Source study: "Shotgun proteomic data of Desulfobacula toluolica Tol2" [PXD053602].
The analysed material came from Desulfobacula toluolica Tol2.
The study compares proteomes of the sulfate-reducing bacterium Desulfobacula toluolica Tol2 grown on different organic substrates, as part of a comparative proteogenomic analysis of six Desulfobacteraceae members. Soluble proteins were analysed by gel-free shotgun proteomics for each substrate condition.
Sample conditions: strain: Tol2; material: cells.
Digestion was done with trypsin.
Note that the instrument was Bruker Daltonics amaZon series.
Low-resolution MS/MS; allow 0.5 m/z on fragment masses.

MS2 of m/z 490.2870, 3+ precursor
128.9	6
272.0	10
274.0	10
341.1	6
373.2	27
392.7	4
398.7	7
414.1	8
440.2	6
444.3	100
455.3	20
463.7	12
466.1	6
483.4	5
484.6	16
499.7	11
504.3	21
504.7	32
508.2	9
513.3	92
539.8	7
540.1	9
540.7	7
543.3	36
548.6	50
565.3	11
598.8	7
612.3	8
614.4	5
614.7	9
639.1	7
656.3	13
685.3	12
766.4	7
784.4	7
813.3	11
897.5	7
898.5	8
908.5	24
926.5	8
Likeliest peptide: IKVNTEQLVAVVR (0.99)
Mods: none
Elemental formula: C65H117N19O19
Theoretical neutral mass: 1467.8773 Da
Mass error: -25.9 ppm
Cleavages seen: 9 of 12
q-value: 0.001
Source protein: Electron transfer flavoprotein subunit alpha (bamP, K0NFR0)
What each peak is: y2 274.0, b3 341.1, y3 373.2, y7(2+) 392.7, y4 444.3, b4 455.3, b8(2+) 463.7, precursor-H2O(3+) 484.6, b9-H2O(2+) 504.3, y9(2+) 508.2, b9(2+) 513.3, b10-H2O(2+) 539.8, y5 543.3, b10(2+) 548.6, y10(2+) 565.3, y11(2+) 614.7, y6 656.3, b6 685.3, y7 784.4, b7 813.3, b8-H2O 908.5, b8 926.5